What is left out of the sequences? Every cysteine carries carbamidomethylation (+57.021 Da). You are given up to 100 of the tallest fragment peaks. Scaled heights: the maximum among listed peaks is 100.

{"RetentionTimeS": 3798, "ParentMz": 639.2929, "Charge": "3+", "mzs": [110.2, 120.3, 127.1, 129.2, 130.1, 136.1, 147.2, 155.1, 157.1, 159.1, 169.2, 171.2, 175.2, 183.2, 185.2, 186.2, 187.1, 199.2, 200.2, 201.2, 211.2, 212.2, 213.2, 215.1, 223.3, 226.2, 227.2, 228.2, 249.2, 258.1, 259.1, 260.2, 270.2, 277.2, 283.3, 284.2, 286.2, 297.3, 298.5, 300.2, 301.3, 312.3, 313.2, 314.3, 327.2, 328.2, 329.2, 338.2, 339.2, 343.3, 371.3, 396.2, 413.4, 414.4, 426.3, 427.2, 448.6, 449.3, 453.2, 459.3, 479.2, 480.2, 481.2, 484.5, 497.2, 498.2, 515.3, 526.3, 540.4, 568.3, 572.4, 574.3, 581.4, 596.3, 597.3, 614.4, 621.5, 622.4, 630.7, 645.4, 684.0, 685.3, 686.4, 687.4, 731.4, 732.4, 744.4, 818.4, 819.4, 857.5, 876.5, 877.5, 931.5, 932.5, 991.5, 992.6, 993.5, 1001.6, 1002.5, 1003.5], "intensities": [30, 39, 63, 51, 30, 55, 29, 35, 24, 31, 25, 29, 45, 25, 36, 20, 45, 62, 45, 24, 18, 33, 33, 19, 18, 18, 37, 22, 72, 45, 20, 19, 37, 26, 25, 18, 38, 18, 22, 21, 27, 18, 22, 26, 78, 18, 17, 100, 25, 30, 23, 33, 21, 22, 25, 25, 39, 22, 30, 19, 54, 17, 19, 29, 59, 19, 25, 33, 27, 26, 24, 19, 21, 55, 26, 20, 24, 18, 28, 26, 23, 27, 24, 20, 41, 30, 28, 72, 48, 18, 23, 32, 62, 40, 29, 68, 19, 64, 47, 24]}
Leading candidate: (+26)-AGDGSTVAQTALSYDDYR
Confidence in the match: probable
Other possibilities: none close
Mods: an acetaldehyde adduct on the N-terminus
Share of listed intensity explained: 33%
Backbone bonds with an ion: 14 of 17
Peak identities: 127.1 = a2+, 136.1 = imm. Y, 155.1 = b2+, 175.2 = y1+, 270.2 = b3+, 327.2 = b4+, 338.2 = y2+, 396.2 = b5-H2O+, 453.2 = y3+, 497.2 = b6-H2O+, 498.2 = b6-H2O+ iso1, 515.3 = b6+, 568.3 = y4+, 596.3 = b7-H2O+, 597.3 = b7-H2O+ iso1, 614.4 = b7+, 685.3 = b8+, 731.4 = y5+, 818.4 = y6+, 819.4 = y6+ iso1, 931.5 = y7+, 932.5 = y7+ iso1, 1002.5 = y8+, 1003.5 = y8+ iso1

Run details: Recorded for this sample: organism: Salmonella enterica serovar Typhimurium; material: cells; medium: M9CA medium with glucose. Digestion: trypsin. The instrument was Orbitrap Fusion Lumos. The fragment scans are low resolution (about ±0.5 m/z).